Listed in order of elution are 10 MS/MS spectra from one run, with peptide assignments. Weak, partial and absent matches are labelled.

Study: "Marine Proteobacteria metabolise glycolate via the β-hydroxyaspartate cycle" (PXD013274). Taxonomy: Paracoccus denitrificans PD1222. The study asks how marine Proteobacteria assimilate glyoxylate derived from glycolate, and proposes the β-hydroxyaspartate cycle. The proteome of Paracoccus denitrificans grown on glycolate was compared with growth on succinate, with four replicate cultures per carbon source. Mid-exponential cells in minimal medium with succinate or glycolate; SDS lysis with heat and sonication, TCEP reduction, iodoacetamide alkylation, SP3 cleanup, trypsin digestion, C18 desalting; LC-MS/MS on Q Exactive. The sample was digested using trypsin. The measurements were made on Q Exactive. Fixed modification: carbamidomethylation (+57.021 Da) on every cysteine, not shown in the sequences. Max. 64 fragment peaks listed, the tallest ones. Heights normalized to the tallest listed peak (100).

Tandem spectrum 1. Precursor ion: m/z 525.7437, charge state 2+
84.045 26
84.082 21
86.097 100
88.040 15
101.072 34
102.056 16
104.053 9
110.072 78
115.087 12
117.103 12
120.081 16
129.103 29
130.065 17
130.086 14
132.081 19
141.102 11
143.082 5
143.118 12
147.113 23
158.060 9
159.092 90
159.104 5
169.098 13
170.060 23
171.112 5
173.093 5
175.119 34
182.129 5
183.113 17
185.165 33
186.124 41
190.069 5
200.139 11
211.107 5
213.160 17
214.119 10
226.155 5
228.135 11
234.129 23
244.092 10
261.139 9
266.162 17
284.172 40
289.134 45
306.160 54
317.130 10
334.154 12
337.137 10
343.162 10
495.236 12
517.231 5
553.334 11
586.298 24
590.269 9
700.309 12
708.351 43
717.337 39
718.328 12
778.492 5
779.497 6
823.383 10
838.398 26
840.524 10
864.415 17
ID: WFMSTNHK, probability 99%
PTMs: none; Share of listed intensity explained: 39%; Order not shown by the fragments: S4-N6
What each peak is: [(159.092, "W immonium"), (110.072, "H immonium"), (306.160, "a2"), (284.172, "y2"), (717.337, "y6"), (129.103, "y1-H2O"), (586.298, "y5"), (147.113, "y1"), (84.082, "K-NH3 immonium"), (266.162, "y2-H2O"), (864.415, "y7"), (120.081, "F immonium"), (130.086, "y1-NH3"), (334.154, "b2"), (700.309, "y6-NH3"), (104.053, "M immonium"), (517.231, "precursor-NH3^2")]

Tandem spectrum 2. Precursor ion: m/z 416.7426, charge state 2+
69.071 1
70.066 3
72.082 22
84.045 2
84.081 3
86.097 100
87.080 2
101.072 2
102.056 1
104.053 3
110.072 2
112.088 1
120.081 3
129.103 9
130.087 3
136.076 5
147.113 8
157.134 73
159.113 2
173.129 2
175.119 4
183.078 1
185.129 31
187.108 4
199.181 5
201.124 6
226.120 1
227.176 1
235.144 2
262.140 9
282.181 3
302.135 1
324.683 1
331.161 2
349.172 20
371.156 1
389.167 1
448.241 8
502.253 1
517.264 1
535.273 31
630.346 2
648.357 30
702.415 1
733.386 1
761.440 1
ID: ALISVSDK, probability 99%
PTMs: none; Share of listed intensity explained: 90%; Protein's organism: Paracoccus denitrificans; Order not shown by the fragments: none
What each peak is: [(86.097, "L/I immonium"), (157.134, "a2"), (185.129, "b2"), (535.273, "y5"), (648.357, "y6"), (72.082, "V immonium"), (349.172, "y3"), (129.103, "y1-H2O"), (262.140, "y2"), (147.113, "y1"), (448.241, "y4"), (201.124, "internal-IS"), (199.181, "internal-LI-CO"), (187.108, "internal-SV"), (84.081, "K-NH3 immonium"), (130.087, "y1-NH3"), (331.161, "y3-H2O"), (159.113, "internal-SV-CO"), (173.129, "internal-IS-CO"), (630.346, "y6-H2O"), (389.167, "internal-SVSD"), (761.440, "y7"), (227.176, "internal-LI"), (517.264, "y5-H2O"), (324.683, "y6^2"), (302.135, "internal-VSD")]

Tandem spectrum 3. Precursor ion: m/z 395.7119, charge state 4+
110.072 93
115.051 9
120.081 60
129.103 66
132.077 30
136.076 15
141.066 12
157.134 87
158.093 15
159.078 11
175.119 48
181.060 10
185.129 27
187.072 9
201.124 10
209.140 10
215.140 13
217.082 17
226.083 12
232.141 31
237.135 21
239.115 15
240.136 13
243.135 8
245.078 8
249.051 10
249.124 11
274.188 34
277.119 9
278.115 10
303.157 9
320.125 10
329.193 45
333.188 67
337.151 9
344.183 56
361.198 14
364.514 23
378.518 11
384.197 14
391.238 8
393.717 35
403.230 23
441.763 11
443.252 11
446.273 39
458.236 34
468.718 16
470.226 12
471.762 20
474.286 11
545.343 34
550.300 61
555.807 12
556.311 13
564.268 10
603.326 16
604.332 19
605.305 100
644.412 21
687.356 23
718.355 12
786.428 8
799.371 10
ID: DEKPPMTHVVLTGR, probability 99%
PTMs: none; Share of listed intensity explained: 32%; Protein's organism: Paracoccus denitrificans; Order not shown by the fragments: D1-E2, P5-M6
What each peak is: [(110.072, "H immonium"), (333.188, "y3"), (175.119, "y1"), (446.273, "y4"), (545.343, "y5"), (232.141, "y2"), (403.230, "y11^3"), (644.412, "y6"), (604.332, "y11^2"), (217.082, "a2"), (468.718, "b8^2"), (158.093, "y1-NH3"), (556.311, "y10^2 M+1"), (470.226, "b4"), (555.807, "y10^2"), (441.763, "y8^2"), (799.371, "b7"), (245.078, "b2"), (391.238, "y7^2")]

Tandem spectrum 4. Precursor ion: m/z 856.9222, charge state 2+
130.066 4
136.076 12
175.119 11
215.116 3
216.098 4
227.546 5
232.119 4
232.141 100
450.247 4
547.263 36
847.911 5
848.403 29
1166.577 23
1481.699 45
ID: RAGFDTSGQSIVFDGR, probability 60%; or anything else, probability 40%
What each peak is: [(232.141, "y2"), (1481.699, "b14"), (547.263, "b5"), (848.403, "precursor-NH3^2"), (1166.577, "y11"), (175.119, "y1"), (847.911, "precursor-H2O^2"), (216.098, "internal-QS"), (215.116, "y2-NH3")]

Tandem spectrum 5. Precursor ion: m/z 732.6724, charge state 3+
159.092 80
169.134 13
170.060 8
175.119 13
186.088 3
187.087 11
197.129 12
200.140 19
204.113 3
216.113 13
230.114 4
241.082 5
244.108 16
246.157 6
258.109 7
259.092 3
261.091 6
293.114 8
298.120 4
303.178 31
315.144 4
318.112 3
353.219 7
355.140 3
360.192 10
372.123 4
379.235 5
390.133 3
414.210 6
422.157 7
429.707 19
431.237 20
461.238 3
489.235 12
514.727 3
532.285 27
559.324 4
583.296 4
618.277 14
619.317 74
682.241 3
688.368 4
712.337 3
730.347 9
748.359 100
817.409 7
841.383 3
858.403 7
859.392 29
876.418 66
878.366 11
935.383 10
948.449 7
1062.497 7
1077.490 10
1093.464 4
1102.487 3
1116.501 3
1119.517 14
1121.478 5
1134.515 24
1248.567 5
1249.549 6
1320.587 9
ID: AKPVYEEMEGWQESTQGAR, probability 99%
PTMs: none; Share of listed intensity explained: 89%; Protein's organism: Paracoccus denitrificans; Order not shown by the fragments: A1-K2, P3-Y5
What each peak is: [(748.359, "y7"), (159.092, "W immonium"), (619.317, "y6"), (876.418, "y8"), (303.178, "y3"), (859.392, "y8-NH3"), (532.285, "y5"), (1134.515, "b10"), (431.237, "y4"), (200.140, "b2"), (429.707, "y8-H2O^2"), (244.108, "internal-GW"), (618.277, "internal-PVYEE"), (1119.517, "y10"), (175.119, "y1"), (169.134, "internal-PV-CO"), (216.113, "internal-GW-CO"), (197.129, "internal-PV"), (489.235, "internal-PVYE"), (360.192, "internal-PVY"), (1077.490, "b9"), (730.347, "y7-H2O"), (1320.587, "b11"), (293.114, "internal-YE"), (817.409, "b7"), (1062.497, "y9"), (422.157, "internal-YEE"), (258.109, "internal-QE"), (858.403, "y8-H2O"), (948.449, "b8"), (414.210, "y4-NH3"), (246.157, "y2"), (261.091, "internal-EM"), (1248.567, "y11"), (241.082, "internal-EE-H2O"), (379.235, "b4-NH3"), (315.144, "internal-WQ"), (230.114, "internal-TQ"), (559.324, "b5"), (688.368, "b6"), (372.123, "internal-EEM-H2O"), (1116.501, "b10-H2O"), (186.088, "internal-QG"), (318.112, "internal-MEG"), (1102.487, "y10-NH3"), (259.092, "internal-EE"), (390.133, "internal-EEM")]

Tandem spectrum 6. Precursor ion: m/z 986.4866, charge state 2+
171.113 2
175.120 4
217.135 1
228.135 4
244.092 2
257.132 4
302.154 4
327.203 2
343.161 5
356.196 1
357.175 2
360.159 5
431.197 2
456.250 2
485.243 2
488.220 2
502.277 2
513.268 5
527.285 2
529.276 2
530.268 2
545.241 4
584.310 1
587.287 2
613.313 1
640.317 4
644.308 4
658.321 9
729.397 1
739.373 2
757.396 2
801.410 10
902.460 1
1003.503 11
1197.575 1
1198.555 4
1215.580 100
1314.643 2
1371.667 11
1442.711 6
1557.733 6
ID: VAMLDAGVPDTTPAMNVNR, probability 99%
PTMs: none; Share of listed intensity explained: 86%; Protein's organism: Paracoccus denitrificans; Order not shown by the fragments: V1-A2, P9-D10, P13-M15, N16-N18
What each peak is: [(1215.580, "y11"), (1371.667, "y13"), (1003.503, "y9"), (801.410, "y7"), (658.321, "b7"), (1442.711, "y14"), (1557.733, "y15"), (343.161, "internal-DAGV"), (360.159, "internal-MLD"), (302.154, "b3"), (175.120, "y1"), (228.135, "internal-AGV"), (640.317, "b7-H2O"), (1198.555, "y11-NH3"), (1314.643, "y12"), (530.268, "b5"), (431.197, "internal-AMLD"), (757.396, "b8"), (502.277, "y4"), (171.113, "b2"), (357.175, "internal-LDAG"), (244.092, "internal-DAG"), (485.243, "y4-NH3"), (739.373, "b8-H2O"), (1197.575, "y11-H2O"), (902.460, "y8"), (729.397, "a8")]

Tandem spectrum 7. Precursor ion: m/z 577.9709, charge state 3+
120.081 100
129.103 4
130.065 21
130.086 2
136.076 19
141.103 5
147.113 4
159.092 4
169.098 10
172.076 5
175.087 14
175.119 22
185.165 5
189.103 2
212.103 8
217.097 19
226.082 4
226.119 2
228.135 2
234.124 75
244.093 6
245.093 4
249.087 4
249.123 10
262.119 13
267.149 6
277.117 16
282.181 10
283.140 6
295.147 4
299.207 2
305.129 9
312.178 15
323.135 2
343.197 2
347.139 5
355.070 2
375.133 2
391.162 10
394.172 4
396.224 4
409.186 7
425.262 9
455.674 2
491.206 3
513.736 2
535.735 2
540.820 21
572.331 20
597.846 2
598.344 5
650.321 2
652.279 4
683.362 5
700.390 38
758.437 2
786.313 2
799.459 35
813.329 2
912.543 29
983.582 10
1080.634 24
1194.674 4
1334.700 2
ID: NFFENPALVQFIHR, probability 99%
PTMs: none; Share of listed intensity explained: 77%; Protein's organism: Paracoccus denitrificans; Order not shown by the fragments: N1-F2
What each peak is: [(120.081, "F immonium"), (234.124, "a2"), (700.390, "y5"), (799.459, "y6"), (912.543, "y7"), (1080.634, "y9"), (175.119, "y1"), (540.820, "y9^2"), (572.331, "y4"), (277.117, "internal-FE"), (312.178, "y2"), (262.119, "b2"), (391.162, "internal-FEN"), (282.181, "internal-PAL"), (983.582, "y8"), (169.098, "internal-PA"), (249.123, "internal-FE-CO"), (425.262, "y3"), (212.103, "internal-NP"), (409.186, "b3"), (267.149, "internal-FF-CO"), (283.140, "internal-NPA"), (244.093, "internal-EN"), (141.103, "internal-PA-CO"), (683.362, "y5-NH3"), (652.279, "b5"), (245.093, "b2-NH3"), (295.147, "internal-FF"), (396.224, "internal-NPAL"), (1194.674, "y10"), (226.082, "internal-EN-H2O"), (228.135, "internal-VQ"), (597.846, "y10^2")]

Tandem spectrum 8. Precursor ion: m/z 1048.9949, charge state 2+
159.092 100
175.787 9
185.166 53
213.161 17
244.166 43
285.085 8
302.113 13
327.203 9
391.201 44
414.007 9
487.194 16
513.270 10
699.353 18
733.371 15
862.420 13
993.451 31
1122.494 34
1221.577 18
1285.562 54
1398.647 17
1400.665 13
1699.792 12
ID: IVWDGQIYEMEGWVM[+15.9949]PK, probability 99%
PTMs: oxidation on M15; Share of listed intensity explained: 86%; Protein's organism: Paracoccus denitrificans; Order not shown by the fragments: I1-V2, W3-Q6, G12-V14, P16-K17
What each peak is: [(159.092, "W immonium"), (1285.562, "y10"), (185.166, "a2"), (391.201, "y3"), (244.166, "y2"), (1122.494, "y9"), (993.451, "y8"), (699.353, "b6"), (1398.647, "y11"), (213.161, "b2"), (487.194, "internal-WDGQ"), (733.371, "y6"), (302.113, "internal-WD"), (862.420, "y7"), (327.203, "y3-CH4SO")]

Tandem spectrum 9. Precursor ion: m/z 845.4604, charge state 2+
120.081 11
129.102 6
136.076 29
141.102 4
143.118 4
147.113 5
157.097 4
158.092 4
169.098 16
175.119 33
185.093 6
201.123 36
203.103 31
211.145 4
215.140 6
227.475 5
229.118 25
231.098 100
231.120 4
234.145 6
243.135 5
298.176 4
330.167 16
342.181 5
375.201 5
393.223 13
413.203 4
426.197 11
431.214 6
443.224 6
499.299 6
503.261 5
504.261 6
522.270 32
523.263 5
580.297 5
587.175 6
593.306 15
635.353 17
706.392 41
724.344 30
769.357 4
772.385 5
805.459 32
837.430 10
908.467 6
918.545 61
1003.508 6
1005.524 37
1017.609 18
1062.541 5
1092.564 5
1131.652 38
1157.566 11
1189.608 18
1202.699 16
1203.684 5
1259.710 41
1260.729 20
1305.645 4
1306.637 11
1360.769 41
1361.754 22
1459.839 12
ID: TEVTGANVLVAIFAER, probability 99%
PTMs: none; Share of listed intensity explained: 63%; Protein's organism: Paracoccus denitrificans; Order not shown by the fragments: T1-E2, A14-E15
What each peak is: [(231.098, "b2"), (918.545, "y8"), (1259.710, "y12"), (706.392, "y6"), (1360.769, "y13"), (1131.652, "y10"), (201.123, "internal-VT"), (175.119, "y1"), (805.459, "y7"), (522.270, "y4"), (203.103, "a2"), (229.118, "internal-EV"), (1017.609, "y9"), (635.353, "y5"), (330.167, "b3"), (1202.699, "y11"), (1459.839, "y14"), (120.081, "F immonium"), (431.214, "b4"), (504.261, "y4-H2O"), (772.385, "b8"), (342.181, "internal-GANV"), (375.201, "y3"), (158.092, "y1-NH3"), (413.203, "b4-H2O")]

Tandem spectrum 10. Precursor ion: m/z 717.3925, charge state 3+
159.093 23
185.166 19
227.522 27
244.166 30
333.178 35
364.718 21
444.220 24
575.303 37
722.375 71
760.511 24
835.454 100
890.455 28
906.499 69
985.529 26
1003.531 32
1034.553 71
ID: GIPIHGPMSLLQAIFLEGEK, probability 90%
PTMs: none; Share of listed intensity explained: 74%; Protein's organism: Paracoccus denitrificans; Order not shown by the fragments: G1-S9, L16-E17, G18-K20
What each peak is: [(835.454, "y7"), (722.375, "y6"), (1034.553, "y9"), (906.499, "y8"), (575.303, "y5"), (333.178, "y3"), (1003.531, "b10"), (890.455, "b9"), (985.529, "b10-H2O")]